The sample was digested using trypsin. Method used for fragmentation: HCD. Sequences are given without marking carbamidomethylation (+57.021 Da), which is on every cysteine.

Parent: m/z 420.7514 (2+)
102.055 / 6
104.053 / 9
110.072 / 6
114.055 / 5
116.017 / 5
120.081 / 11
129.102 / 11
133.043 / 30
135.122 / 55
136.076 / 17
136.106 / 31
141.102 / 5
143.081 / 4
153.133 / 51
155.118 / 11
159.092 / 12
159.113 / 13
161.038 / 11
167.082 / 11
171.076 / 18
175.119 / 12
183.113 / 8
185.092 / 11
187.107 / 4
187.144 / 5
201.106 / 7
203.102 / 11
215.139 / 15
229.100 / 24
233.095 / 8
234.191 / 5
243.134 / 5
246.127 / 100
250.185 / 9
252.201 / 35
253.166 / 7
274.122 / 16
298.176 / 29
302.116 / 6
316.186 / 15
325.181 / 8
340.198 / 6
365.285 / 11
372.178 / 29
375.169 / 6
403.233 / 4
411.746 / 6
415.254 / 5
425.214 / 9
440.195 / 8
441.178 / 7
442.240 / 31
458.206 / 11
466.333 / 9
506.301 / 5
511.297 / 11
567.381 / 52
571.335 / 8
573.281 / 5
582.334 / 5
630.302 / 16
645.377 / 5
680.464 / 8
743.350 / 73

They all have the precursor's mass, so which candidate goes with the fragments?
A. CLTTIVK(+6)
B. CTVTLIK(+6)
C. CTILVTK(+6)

The answer is A, CLTTIVK(+6).

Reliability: 0.99
Peak assignments: a(2) 246.127 | y(1)-H2O 135.122 | y(5) 567.381 | y(1) 153.133 | y(2) 252.201 | y(1)-NH3 136.106 | a(1) 133.043 | LTT-H2O internal 298.176 | b(2) 274.122 | LTT internal 316.186 | b(4)-H2O 458.206 | y(3) 365.285 | y(4) 466.333 | y(6) 680.464 | b(3) 375.169 | precursor-H2O 2+ 411.746 | y(2)-H2O 234.191 | TTIV internal 415.254